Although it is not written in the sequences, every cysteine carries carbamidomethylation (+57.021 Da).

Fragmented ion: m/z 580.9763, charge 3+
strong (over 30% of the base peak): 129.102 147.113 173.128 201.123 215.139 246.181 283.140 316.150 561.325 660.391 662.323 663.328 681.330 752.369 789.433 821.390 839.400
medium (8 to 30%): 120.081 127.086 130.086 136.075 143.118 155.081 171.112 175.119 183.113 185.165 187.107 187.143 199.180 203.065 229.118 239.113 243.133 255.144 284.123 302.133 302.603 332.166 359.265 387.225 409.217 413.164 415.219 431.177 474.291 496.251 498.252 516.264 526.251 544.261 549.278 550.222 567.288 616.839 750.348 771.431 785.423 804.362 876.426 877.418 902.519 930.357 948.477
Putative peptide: GLTHSANASLEVSDIVK [confident, 99%]
Molecular formula: C74H125N21O27 | Theoretical neutral mass: 1739.9054 Da | Mass error: +1.0 ppm | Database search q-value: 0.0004 | Precursor neutral mass: 1739.907 Da
Labelled peaks: y(1)-H2O 129.102, y(1)-NH3 130.086, a(2) 143.118, y(1) 147.113, b(2) 171.112, internal SL-CO 173.128, internal SL-H2O 183.113, internal VS 187.107, internal LT-CO 187.143, internal SL 201.123, internal SD 203.065, internal LT 215.139, internal EV 229.118, internal TH 239.113, internal LE 243.133, y(2) 246.181, internal VSD-H2O 284.123, internal VSD 302.133, internal EVS 316.150, b(7)-H2O++ 332.166, y(3) 359.265, b(4) 409.217, internal VSDI 415.219, internal EVSD 431.177, y(4) 474.291, b(5) 496.251, b(6)-H2O 549.278, y(5) 561.325, b(6) 567.288, y(6) 660.391, b(7) 681.330, b(8) 752.369, y(7)-H2O 771.431, y(7) 789.433, b(9)-H2O 821.390, b(9) 839.400, y(8) 902.519

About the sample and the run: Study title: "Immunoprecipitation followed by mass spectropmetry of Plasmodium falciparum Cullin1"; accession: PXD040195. Taxonomy: Plasmodium falciparum 3D7. Recorded for this sample: material: parasite lysate (asexual erythrocytic stages); genotype: PfCullin-1 GFP knock-in; treatment: GFP-Trap immunoprecipitation; time: asynchronous culture; medium: RPMI 1640-albumax with human erythrocytes; extract: GFP-Trap eluate, in-gel tryptic digest. Enzymatic digestion was performed using trypsin. Peptides were fragmented with HCD and the spectra were recorded on Q Exactive HF.